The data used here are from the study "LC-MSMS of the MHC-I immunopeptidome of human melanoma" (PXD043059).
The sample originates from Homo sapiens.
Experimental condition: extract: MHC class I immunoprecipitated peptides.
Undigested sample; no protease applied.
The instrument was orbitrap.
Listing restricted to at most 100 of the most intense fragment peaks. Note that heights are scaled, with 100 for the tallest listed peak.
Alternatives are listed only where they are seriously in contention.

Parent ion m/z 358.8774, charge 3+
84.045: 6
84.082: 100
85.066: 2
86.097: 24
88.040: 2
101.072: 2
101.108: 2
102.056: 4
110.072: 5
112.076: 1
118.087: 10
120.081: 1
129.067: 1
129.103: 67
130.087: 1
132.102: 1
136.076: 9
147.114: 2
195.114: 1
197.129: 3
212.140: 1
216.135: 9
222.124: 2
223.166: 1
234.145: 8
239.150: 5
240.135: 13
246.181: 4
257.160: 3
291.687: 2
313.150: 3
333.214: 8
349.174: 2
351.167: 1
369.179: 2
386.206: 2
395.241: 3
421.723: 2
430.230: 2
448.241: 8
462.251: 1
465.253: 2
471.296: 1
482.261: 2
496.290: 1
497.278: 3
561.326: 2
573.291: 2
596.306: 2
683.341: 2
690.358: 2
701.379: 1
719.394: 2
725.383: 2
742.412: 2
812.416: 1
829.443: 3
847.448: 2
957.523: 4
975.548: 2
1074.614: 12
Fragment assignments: y1 +V 118.087; y2 +K 246.181; y3 +S 333.214; y4 +D 448.241; y5 +L 561.326; b2 +KQ 257.160; b6 742.412; b7 +S 829.443; y4-18 430.230; y8-17^2 465.253; b2-18 239.150; b2-17 240.135; b4-18 496.290; b4-17 497.278; b6-17 725.383; b7-17 812.416; a1 101.108; parent 1074.614; internal QKE 386.206; immonium E-18 84.045; immonium K-17 84.082; immonium L/I 86.097; immonium D 88.040; immonium Q 101.072; immonium E 102.056
Best candidate: KQKELDSKV (prob. 0.99)
Molecular formula: C46H83N13O16
Share of listed intensity explained: 59%
Cleavages seen: 6 of 8
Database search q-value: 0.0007
From protein: Signal transducer and activator of transcription 1-alpha/beta (STAT1, P42224)
Position in protein: 138-146
Species: Homo sapiens